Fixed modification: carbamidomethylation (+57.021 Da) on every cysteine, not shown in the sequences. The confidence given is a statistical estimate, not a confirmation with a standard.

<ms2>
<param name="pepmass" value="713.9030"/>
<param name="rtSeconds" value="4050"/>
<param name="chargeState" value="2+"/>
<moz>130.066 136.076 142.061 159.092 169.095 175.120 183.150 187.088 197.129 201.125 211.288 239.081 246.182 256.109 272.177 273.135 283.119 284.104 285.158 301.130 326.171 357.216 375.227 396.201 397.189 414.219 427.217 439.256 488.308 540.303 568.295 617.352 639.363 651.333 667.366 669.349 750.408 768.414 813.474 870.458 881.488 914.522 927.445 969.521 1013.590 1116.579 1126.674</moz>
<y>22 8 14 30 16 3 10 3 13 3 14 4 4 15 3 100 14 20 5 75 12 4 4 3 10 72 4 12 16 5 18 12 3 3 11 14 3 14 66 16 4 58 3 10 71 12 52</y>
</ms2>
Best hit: NWLVTPVELEVK
Estimated probability: 0.99
Modified residues: none
Elemental formula: C67H107N15O19
Theoretical neutral mass: 1425.7868 Da
Mass error: +3.3 ppm
Share of listed intensity explained: 69%
Bond coverage: 8 of 11
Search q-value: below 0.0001
Species: Brucella abortus
Matched peaks: 159.092 immonium W, 197.129 int(PV), 201.125 int(VT), 246.182 y_2, 273.135 a_2, 283.119 b_2-H2O, 284.104 b_2-NH3, 301.130 b_2, 326.171 int(PVE), 357.216 y_3-H2O, 375.227 y_3, 396.201 b_3-H2O, 397.189 b_3-NH3, 427.217 int(TPVE), 439.256 int(PVEL), 488.308 y_4, 568.295 int(PVELE), 617.352 y_5, 667.366 int(PVELEV), 813.474 y_7, 914.522 y_8, 1013.590 y_9, 1126.674 y_10

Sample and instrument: The sample was taken from Brucella abortus. Experimental condition: strain: 104-M; material: cells. The proteins had been digested by trypsin. Tandem mass spectra were obtained on Q Exactive.